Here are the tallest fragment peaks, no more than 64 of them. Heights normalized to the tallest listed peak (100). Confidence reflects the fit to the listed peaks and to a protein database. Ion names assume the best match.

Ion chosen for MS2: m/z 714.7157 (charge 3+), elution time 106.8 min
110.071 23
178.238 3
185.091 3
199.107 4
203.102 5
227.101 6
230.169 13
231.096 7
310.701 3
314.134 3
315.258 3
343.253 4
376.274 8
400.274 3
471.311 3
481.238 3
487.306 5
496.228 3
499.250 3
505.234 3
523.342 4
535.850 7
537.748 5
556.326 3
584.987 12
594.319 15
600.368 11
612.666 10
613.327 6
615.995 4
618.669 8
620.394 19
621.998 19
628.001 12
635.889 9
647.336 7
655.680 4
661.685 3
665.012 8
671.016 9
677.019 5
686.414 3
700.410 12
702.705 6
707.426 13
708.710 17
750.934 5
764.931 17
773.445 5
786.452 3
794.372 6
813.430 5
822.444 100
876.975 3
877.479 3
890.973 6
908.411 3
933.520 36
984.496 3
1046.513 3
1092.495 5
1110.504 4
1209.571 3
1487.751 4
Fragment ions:
mz,ion
110.07,imm. H
203.10,internal TE-CO
230.17,whole tag
231.10,internal TE
315.26,a1
343.25,b1
471.31,b2
481.24,y4-H2O
487.31,internal K(+229.16)E
499.25,y4
535.85,b5++
600.37,b6++
635.89,b7++
700.41,b8++
708.71,precursor-H2O+++
764.93,b9++
822.44,b10++
890.97,b11++
Top hit: (+229.16)-IQELK(+229.16)EAEEN(+0.98)HTEL, probability 0.99
Modifications: a TMT 6/10/11-plex tag on the N-terminus, a TMT 6/10/11-plex tag on K5 and deamidation on N10 | Mass error: -0.2 ppm | Bond coverage: 9 of 13 | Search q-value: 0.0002 | Protein: Carboxylic ester hydrolase (CES2, A0ABI7W7D5) | Protein positions: 563-576 | Species: Felis catus | Measured neutral mass: 2141.125 Da | Stretches of unproven order: E3-K5, T12-L14

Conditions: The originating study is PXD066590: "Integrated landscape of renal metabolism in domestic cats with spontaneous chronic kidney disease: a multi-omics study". The biological material was derived from Felis catus. Experimental condition: material: kidney cortex. The digestion used trypsin. The mass spectrometer was Orbitrap Fusion Lumos.